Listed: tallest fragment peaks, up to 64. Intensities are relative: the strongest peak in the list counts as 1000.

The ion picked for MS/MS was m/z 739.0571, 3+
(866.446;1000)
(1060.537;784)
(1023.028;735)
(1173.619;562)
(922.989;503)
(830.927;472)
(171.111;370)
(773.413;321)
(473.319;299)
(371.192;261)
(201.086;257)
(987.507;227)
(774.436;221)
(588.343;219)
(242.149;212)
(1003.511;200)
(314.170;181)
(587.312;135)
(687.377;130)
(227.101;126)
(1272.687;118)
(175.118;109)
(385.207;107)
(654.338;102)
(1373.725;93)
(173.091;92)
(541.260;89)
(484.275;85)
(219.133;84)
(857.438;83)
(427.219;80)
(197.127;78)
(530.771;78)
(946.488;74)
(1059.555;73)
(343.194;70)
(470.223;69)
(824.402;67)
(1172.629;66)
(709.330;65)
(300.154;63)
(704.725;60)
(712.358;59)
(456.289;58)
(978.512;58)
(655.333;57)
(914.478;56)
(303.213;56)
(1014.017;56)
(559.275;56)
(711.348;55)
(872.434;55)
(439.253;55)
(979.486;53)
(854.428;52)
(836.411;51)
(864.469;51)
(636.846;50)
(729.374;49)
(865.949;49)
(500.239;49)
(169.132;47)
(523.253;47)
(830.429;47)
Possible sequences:
  AVAELADATTVIGGGDSVN[Deamidated]AVKR (prob. 0.99)
PTMs: deamidation on N19
Calculated monoisotopic mass: 2214.1492 Da
Explained intensity: 80%
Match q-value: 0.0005
Residues the ladder does not order: A1-V2, A8-T9, G15-V18, A20-V21
Ion assignments: 175.12: y1; 303.21: y2; 473.32: y4; 588.34: y5; 946.49: y9; 1003.51: y10; 1060.54: y11; 530.77: y11^2+; 1173.62: y12; 587.31: y12^2+; 1272.69: y13; 636.85: y13^2+; 1373.73: y14; 687.38: y14^2+; 773.41: y16^2+; 830.93: y17^2+; 866.45: y18^2+; 922.99: y19^2+; 987.51: y20^2+; 1023.03: y21^2+; 171.11: b2; 242.15: b3; 371.19: b4; 484.28: b5; 456.29: y4-NH3; 857.44: y18-H2O^2+; 914.48: y19-NH3^2+; 1014.02: y21-H2O^2+; 343.19: a4; 173.09: internal AT; 201.09: internal AE; 300.15: internal VAE; 314.17: internal AEL; 385.21: internal AELA

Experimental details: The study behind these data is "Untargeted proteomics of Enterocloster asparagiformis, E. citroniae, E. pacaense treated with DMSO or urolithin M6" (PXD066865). Recorded for this sample: material: cell lysate; treatment: vehicle (DMSO); time: 4 h. Peptides were generated by digestion with trypsin. Data were collected on Orbitrap Fusion.